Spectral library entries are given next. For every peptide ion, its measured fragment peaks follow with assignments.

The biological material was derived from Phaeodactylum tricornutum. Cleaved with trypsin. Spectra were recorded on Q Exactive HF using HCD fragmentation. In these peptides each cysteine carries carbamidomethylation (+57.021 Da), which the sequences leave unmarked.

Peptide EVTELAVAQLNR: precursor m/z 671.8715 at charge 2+
m/z 102.055; abundance 12; ann a_1
m/z 120.081; abundance 63
m/z 129.103; abundance 74
m/z 130.087; abundance 17
m/z 136.076; abundance 92
m/z 147.113; abundance 18
m/z 159.091; abundance 14
m/z 169.132; abundance 17
m/z 175.119; abundance 100; ann y_1
m/z 183.115; abundance 19
m/z 201.124; abundance 34; ann a_2
m/z 209.079; abundance 16
m/z 210.305; abundance 17
m/z 229.118; abundance 19; ann b_2
m/z 231.098; abundance 28; ann internal TE
m/z 249.159; abundance 29
m/z 272.171; abundance 16
m/z 302.195; abundance 23
m/z 312.155; abundance 21; ann b_3-H2O
m/z 329.156; abundance 35
m/z 342.389; abundance 15
m/z 499.473; abundance 15
m/z 593.346; abundance 21
m/z 601.342; abundance 31; ann y_5
m/z 700.408; abundance 66; ann y_6
m/z 771.444; abundance 88; ann y_7
m/z 789.457; abundance 57
m/z 881.454; abundance 28
m/z 884.531; abundance 59; ann y_8
m/z 1114.624; abundance 22; ann y_10
ID confidence: secure